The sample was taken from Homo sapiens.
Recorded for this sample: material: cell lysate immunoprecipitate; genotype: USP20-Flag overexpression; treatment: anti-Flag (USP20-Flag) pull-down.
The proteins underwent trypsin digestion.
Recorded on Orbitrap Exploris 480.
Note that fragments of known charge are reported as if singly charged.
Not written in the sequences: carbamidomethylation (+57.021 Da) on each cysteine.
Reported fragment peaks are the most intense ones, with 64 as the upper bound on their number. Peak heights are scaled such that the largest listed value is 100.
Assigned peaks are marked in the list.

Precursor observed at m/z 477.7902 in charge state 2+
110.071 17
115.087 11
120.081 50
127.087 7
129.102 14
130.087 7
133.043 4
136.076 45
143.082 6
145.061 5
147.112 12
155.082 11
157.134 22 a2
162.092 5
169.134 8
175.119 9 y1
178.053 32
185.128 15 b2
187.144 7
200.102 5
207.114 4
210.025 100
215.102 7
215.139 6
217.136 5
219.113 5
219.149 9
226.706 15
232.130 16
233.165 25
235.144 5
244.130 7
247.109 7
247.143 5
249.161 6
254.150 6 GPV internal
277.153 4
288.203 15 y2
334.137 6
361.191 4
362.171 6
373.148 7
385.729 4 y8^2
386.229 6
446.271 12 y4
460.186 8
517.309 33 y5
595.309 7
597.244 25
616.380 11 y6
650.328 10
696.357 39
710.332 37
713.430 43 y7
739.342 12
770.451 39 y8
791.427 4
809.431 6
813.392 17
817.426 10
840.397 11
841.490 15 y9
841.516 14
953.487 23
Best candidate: LAGPVASALR - very high
Molecular formula: C42H75N13O12
Mass error: +0.0 ppm
Matched intensity: 24%
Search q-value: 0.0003
Protein: Zinc finger protein-like 1 (ZFPL1, O95159)
Residues: 110-119
Organism: Homo sapiens
Cleavage: one end was not made by the enzyme
Residues whose order the peaks leave open: S7-A8